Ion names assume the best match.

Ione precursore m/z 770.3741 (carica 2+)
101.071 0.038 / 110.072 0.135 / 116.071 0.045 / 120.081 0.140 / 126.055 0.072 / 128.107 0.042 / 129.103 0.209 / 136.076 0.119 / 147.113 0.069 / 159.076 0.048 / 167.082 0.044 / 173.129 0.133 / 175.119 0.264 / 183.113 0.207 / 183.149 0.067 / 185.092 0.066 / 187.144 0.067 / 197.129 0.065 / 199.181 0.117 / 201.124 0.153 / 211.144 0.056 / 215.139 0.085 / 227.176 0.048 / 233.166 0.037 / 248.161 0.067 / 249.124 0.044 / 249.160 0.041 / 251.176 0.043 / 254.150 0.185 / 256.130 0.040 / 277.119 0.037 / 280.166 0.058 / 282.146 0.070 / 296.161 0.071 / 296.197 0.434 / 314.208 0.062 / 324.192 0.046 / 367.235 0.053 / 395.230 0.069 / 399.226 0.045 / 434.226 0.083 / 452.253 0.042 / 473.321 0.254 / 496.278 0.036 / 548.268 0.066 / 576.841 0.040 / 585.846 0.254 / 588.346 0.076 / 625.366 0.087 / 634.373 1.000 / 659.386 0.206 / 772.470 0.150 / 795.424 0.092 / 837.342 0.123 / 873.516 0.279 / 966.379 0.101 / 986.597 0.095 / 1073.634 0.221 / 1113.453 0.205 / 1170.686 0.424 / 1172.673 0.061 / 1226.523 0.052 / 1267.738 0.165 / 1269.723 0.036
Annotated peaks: 147.113 (y1) | 248.161 (y2) | 434.226 (y4) | 548.268 (y5) | 837.342 (y7) | 966.379 (y8) | 1113.453 (y9) | 201.124 (b2) | 314.208 (b3) | 129.103 (y1-H2O) | 183.113 (b2-H2O) | 296.197 (b3-H2O) | 173.129 (a2) | 120.081 (imm. F)
Proposed peptide: VTLIFEC[Carbamidomethyl]ENGETK, probability 99%
Molecular formula: C66H106N16O24S; Calculated mass: 1538.7287 Da; Precursor mass error: +3.2 ppm; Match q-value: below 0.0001; Protein's organism: Neurospora crassa; Order not shown by the fragments: V1-T2, C7-E8, G10-E11

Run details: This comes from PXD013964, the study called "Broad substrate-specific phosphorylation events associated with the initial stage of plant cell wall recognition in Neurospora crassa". Source species: Neurospora crassa. Sample details: strain: FGSC 2489; genotype: wild type; medium: Vogel's salts, pre-grown on 2% sucrose; treatment: D-galacturonic acid + L-rhamnose; dose: 1 mM each; time: 2 minute. Cleavage enzyme: trypsin. Instrument of acquisition: Q Exactive.